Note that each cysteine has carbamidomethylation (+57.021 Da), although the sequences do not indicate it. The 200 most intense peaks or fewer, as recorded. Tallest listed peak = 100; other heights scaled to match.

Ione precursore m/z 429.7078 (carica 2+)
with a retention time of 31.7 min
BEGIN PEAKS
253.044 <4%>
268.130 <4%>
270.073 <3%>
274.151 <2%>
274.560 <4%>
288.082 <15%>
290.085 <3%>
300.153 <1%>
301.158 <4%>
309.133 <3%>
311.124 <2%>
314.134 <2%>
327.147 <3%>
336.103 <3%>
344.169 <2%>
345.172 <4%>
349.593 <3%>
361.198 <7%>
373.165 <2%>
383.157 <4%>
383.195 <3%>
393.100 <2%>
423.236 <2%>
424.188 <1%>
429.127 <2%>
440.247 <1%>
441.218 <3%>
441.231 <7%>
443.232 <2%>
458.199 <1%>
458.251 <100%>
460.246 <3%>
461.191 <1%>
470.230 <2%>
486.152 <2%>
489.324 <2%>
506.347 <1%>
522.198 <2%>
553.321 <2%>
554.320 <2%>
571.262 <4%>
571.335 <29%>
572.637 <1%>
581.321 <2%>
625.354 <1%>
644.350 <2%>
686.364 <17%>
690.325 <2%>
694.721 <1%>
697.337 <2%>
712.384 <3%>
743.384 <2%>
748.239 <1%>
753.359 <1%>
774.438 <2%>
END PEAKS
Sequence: DGDLPWR
Confidence: 0.99
Modified residues: none
Monoisotopic mass: 857.4032 Da
Share of listed intensity explained: 65%
Bond coverage: 5 of 6
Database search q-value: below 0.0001
Measured neutral mass: 857.401 Da
Stretches of unproven order: W6-R7
Assignments: b3-H2O 270.073 | b3 288.082 | y2-NH3 344.169 | y2 361.198 | b4-H2O 383.157 | internal GDLP 383.195 | y3 458.251 | y4-H2O 553.321 | y4 571.335 | y5 686.364 | y6 743.384

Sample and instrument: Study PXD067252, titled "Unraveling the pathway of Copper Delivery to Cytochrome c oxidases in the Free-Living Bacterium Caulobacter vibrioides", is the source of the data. This one is from Caulobacter vibrioides NA1000. The peptides come from proteins digested with trypsin. Run on timsTOF Pro.